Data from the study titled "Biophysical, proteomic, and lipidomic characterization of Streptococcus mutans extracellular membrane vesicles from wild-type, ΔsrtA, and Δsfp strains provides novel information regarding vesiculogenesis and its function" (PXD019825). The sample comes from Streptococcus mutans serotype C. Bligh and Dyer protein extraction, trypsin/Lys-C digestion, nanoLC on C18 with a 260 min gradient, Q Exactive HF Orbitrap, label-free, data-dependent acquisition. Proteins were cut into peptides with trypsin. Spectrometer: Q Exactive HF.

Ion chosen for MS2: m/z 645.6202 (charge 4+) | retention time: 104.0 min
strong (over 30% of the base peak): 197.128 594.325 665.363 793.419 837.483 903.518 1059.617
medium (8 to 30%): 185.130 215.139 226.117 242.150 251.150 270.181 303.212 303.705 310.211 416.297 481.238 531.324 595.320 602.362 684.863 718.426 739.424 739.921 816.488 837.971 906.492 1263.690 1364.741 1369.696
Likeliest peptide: HLTEIAQIPVLTGFGVSTLADIKR (almost certain, 99%)
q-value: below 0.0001 | Protein match: Tryptophan synthase alpha chain (trpA, Q8DVF2) | Location: 199-222 | Neutral mass: 2578.452 Da | Residues the ladder does not order: H1-L2, T3-E4, P9-V10, G13-F14, G15-V16, T18-L19, K23-R24
Fragment annotation:
793.419,b7
197.128,PV internal
903.518,y8
594.325,b5
1059.617,y10
665.363,b6
837.483,y16++
739.921,y14++ iso1
602.362,y5
1364.741,y13
906.492,b8
481.238,b4
816.488,y7
242.150,QI internal
251.150,b2
1263.690,y12
416.297,y3
310.211,IPV internal
739.424,y14++
531.324,y4
215.139,LT internal
185.130,IA internal
303.212,y2